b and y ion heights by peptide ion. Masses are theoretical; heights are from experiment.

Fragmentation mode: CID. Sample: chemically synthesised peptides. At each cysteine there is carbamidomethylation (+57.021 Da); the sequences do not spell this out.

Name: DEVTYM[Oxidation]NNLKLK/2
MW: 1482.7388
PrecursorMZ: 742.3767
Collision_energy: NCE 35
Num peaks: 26
245.077 230 b2
260.197 170 y2
344.145 140 b3
388.292 140 y3
438.752 30 y7^2
445.193 170 b4
501.376 60 y4
520.284 80 y8^2
570.808 959 y9^2
608.256 50 b5
612.782 20 b10^2
615.419 90 y5
620.342 999 y10^2
669.324 40 b11^2
684.863 549 y11^2
729.462 300 y6
755.292 30 b6
869.335 20 b7
876.497 460 y7
983.378 50 b8
1039.560 549 y8
1096.462 230 b9
1140.608 689 y9
1224.557 120 b10
1239.677 80 y10
1337.641 300 b11

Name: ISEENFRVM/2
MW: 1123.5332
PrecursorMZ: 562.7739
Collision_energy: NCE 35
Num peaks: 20
201.123 240 b2
249.127 350 y2
330.166 80 b3
333.673 30 y5^2
398.195 20 y6^2
405.228 889 y3
438.714 310 b7^2
459.209 280 b4
462.716 320 y7^2
488.248 709 b8^2
506.232 300 y8^2
552.296 529 y4
573.251 80 b5
666.339 839 y5
720.320 120 b6
795.382 759 y6
876.421 619 b7
924.424 999 y7
975.489 380 b8
1011.456 609 y8

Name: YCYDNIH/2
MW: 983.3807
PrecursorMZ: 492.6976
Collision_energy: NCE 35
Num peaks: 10
156.077 50 y1
269.161 10 y2
324.101 390 b2
383.204 50 y3
411.166 110 y6^2
498.231 40 y4
602.192 20 b4
661.294 999 y5
821.325 90 y6
829.319 30 b6

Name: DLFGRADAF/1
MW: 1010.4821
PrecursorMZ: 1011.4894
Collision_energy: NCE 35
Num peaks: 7
589.309 70 b5
636.310 20 y6
660.346 180 b6
775.373 749 b7
783.378 40 y7
846.410 100 b8
896.462 999 y8

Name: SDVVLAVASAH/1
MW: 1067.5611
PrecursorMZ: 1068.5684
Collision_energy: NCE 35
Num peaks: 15
314.146 49 y3
385.183 146 y4
401.203 61 b4
484.251 231 y5
514.287 146 b5
555.289 256 y6
585.324 646 b6
668.373 268 y7
684.393 877 b7
755.430 999 b8
767.441 110 y8
842.462 317 b9
866.509 439 y9
913.499 207 b10
981.536 49 y10

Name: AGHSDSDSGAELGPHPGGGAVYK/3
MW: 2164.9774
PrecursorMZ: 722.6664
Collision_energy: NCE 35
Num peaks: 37
266.125 105 b3
310.176 53 y2
353.157 53 b4
374.703 18 y8^2
443.170 53 b10^2
468.184 123 b5
491.759 88 y10^2
520.270 140 y11^2
537.303 35 y5
555.216 35 b6
576.812 421 y12^2
594.325 18 y6
641.271 35 b14^2
651.346 18 y7
670.243 123 b7
676.852 35 y14^2
705.362 281 y15^2
709.800 228 b15^2
748.399 754 y8
757.275 35 b8
758.327 18 b16^2
806.392 158 y17^2
814.296 18 b9
849.908 438 y18^2
879.377 105 b20^2
885.333 88 b10
907.421 596 y19^2
928.912 298 b21^2
950.937 999 y20^2
982.510 140 y10
1010.443 210 b22^2
1014.376 193 b11
1019.467 53 y21^2
1039.532 158 y11
1127.460 88 b12
1152.616 35 y12
1184.481 70 b13